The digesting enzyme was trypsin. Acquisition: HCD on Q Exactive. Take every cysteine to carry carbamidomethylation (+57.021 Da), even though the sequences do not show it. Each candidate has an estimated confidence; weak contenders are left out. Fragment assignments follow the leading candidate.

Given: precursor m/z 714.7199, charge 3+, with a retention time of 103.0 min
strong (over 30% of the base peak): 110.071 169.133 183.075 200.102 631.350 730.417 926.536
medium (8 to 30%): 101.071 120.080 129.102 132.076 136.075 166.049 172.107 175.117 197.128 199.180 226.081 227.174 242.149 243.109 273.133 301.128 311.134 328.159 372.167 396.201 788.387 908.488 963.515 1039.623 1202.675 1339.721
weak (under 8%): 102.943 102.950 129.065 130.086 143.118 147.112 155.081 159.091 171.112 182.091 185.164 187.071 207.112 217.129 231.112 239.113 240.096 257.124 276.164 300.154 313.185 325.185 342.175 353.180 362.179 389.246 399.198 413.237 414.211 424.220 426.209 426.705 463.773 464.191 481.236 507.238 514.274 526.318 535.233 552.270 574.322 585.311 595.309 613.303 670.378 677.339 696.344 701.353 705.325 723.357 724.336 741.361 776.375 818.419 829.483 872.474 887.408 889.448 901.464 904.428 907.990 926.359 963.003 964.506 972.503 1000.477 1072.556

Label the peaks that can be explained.
* 175.12 = y1
* 276.16 = y2
* 389.25 = y3
* 574.32 = y5
* 631.35 = y6
* 730.42 = y7
* 829.48 = y8
* 926.54 = y9
* 463.77 = y9 2+
* 1039.62 = y10
* 1202.68 = y11
* 1339.72 = y12
* 670.38 = y12 2+
* 872.47 = y16 2+
* 907.99 = y17 2+
* 200.10 = b2
* 328.16 = b3
* 399.20 = b4
* 552.27 = b10 2+
* 963.00 = y18-H2O 2+
* 963.52 = y18-NH3 2+
* 182.09 = b2-H2O
* 183.08 = b2-NH3
* 311.13 = b3-NH3
* 172.11 = a2
* 129.07 = int(AG)
* 143.12 = int(GL-CO)
* 169.13 = int(PV-CO)
* 171.11 = int(GL)
* 197.13 = int(PV)
* 242.15 = int(QL)
* 243.11 = int(GGQ)
* 257.12 = int(QQ)
* 273.13 = int(YH-CO)
* 301.13 = int(YH)
* 313.19 = int(AGLA)
* 342.18 = int(VGGQ)
* 372.17 = int(AYH)
* 414.21 = int(HYL)
* 464.19 = int(YHY)
* 101.07 = imm(Q)
* 110.07 = imm(H)
* 136.08 = imm(Y)
* 908.49 = y17 2+ isotope

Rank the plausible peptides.
AQQAGLAYHYLPVVGGQLTR - very high, 99%

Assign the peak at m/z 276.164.
m/z 276.164 represents y2, namely the last 2 residues (TR), charge 1+.

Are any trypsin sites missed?
There are none.

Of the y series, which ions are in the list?
y1, y2, y3, y5, y6, y7, y8, y9, y10, y11, y12, y16 and y17.

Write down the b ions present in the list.
b2, b3, b4 and b10.